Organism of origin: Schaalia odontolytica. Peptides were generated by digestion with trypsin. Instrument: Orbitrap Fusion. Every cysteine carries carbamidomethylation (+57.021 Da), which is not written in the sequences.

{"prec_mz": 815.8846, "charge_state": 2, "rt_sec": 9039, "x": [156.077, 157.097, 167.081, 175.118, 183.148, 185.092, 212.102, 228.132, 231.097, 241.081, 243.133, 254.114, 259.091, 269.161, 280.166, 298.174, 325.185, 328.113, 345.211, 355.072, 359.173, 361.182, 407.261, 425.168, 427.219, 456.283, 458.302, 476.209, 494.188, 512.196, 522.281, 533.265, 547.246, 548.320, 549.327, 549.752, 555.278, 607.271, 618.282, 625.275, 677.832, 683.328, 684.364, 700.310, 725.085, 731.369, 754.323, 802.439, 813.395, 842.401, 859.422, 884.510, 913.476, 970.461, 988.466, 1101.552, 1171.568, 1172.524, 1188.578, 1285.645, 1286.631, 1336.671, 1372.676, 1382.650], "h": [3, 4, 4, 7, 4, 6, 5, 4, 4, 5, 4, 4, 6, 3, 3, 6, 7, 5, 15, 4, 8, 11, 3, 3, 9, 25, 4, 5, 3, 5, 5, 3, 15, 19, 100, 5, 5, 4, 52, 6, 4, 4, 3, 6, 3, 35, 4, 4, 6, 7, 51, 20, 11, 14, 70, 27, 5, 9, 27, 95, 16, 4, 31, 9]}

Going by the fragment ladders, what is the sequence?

The neutral mass calculated from the precursor m/z 815.8846 and charge 2+ is 1629.755 Da.

y ladder (C-terminus first), start = water + proton (19.018):
y1 175.118: +156.100 = R
y? 361.182: +186.064 = a gap (could be W, or A + D, or E + G, in either order)
y? 476.209: +115.027 = D
y? 547.246: +71.037 = A
y? 618.282: +71.036 = A
y? 731.369: +113.087 = L/I
y? 859.422: +128.053 = Q
y? 988.466: +129.044 = E
y? 1101.552: +113.086 = L/I
y? 1188.578: +87.026 = S
y? 1285.645: +97.067 = P
y? 1372.676: +87.031 = S
Beyond the last y ion, up to the whole peptide (MH+): 258.09 = tentatively E + E

That gives [258.09 Da]SPSLEQLAAD[186.064 Da]R; these steps do not settle the rest. Mass does not tell L from I, so L stands for either.

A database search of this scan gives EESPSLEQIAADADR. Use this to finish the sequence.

Gap 258.09 -> EE (258.085)
Gap 186.064 -> AD (186.064)
Peptide mass: 1629.748 Da (calculated).

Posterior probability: 99%
Peak identities: 1285.645 = y12; 988.466 = y9; 618.282 = y6; 859.422 = y8; 731.369 = y7; 1372.676 = y13; 1188.578 = y11; 1101.552 = y10; 547.246 = y5; 970.461 = y9-H2O; 361.182 = y3; 427.219 = internal PSLE; 175.118 = y1; 842.401 = y8-NH3; 625.275 = b6-H2O; 298.174 = internal PSL; 259.091 = b2; 185.092 = internal SP; 476.209 = y4; 328.113 = b3-H2O; 555.278 = internal PSLEQ; 1171.568 = y11-NH3; 241.081 = b2-H2O; 512.196 = b5-H2O; 754.323 = b7-H2O; 243.133 = internal LE; 677.832 = y13-H2O++; 157.097 = internal SP-CO; 231.097 = a2; 167.081 = internal SP-H2O; 280.166 = internal PSL-H2O; 425.168 = b4-H2O